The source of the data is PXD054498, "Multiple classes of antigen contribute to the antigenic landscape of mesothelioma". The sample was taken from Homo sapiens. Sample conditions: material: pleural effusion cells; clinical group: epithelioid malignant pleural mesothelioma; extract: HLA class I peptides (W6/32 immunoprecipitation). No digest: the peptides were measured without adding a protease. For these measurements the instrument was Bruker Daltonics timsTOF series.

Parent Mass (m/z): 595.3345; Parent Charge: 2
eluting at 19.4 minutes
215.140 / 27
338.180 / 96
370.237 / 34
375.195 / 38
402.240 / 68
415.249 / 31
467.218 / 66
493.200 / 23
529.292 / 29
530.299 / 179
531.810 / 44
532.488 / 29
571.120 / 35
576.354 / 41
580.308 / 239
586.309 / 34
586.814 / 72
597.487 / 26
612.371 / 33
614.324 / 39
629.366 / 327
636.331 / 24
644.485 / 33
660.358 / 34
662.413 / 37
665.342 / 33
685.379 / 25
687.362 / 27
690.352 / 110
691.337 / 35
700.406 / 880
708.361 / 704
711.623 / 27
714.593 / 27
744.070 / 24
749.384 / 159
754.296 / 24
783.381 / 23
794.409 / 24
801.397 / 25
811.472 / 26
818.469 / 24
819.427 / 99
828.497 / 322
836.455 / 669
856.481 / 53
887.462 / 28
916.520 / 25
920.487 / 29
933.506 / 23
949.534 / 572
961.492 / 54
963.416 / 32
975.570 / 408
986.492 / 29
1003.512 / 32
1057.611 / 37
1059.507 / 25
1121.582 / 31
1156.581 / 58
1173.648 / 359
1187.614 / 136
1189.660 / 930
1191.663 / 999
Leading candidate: DVFKAVQVQR (99%)
Modified residues: none | Chemical formula: C53H88N16O15
Annotation:
- 402.24: y3
- 529.29: y9-NH3^2
- 530.30: y4
- 586.81: precursor-NH3^2
- 629.37: y5
- 660.36: b6
- 700.41: y6
- 811.47: y7-NH3
- 828.50: y7
- 975.57: y8
- 1057.61: y9-NH3
- 1189.66: precursor
Looks chimeric with: EILKQIEYR (2+, m/z 596.33): y2 338.18, y3 467.22, y4 580.31, b5 612.37, y5 708.36, y6 836.46, y7 949.53